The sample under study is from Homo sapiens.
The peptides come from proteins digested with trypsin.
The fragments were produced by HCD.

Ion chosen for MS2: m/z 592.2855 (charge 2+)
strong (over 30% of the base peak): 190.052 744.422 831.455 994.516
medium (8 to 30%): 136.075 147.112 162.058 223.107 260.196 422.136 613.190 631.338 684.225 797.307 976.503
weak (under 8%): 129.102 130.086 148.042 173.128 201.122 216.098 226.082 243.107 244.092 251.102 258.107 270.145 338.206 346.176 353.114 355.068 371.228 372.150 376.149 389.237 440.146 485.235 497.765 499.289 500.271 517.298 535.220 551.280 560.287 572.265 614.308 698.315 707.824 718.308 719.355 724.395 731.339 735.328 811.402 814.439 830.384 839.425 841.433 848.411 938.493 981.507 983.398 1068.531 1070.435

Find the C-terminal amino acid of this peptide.
Lysine (K)

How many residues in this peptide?
9 amino acid residues.

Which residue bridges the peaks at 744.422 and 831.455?
Gap 87.033: serine (S), residue mass 87.032.

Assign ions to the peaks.
y1 +K	147.112
y2 +I	260.196
y3 +E	389.237
y4 +Q	517.298
y5 +N	631.338
y6 +L	744.422
y7 +S	831.455
y8 +Y	994.516
y8^2	497.765
b1 +[Acetyl]-M[Oxidation]	190.052
b2 +Y	353.114
b3 +S	440.146
y1-H2O	129.102
y1-NH3	130.086
y3-H2O	371.228
y4-H2O	499.289
y4-NH3	500.271
y5-NH3	614.308
y8-H2O	976.503
b3-CH4SO	376.149
b3-H2O	422.136
b4-H2O	535.220
a1	162.058
prec-CH4SO^2	560.287
int SL-CO	173.128
int SL	201.122
int YS-CO	223.107
int NQ	243.107
int YS	251.102
int QE	258.107
int NQE	372.150
int LNQE	485.235
imm. Y	136.075

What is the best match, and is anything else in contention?
[Acetyl]-M[Oxidation]YSLNQEIK
Probability correct: 99%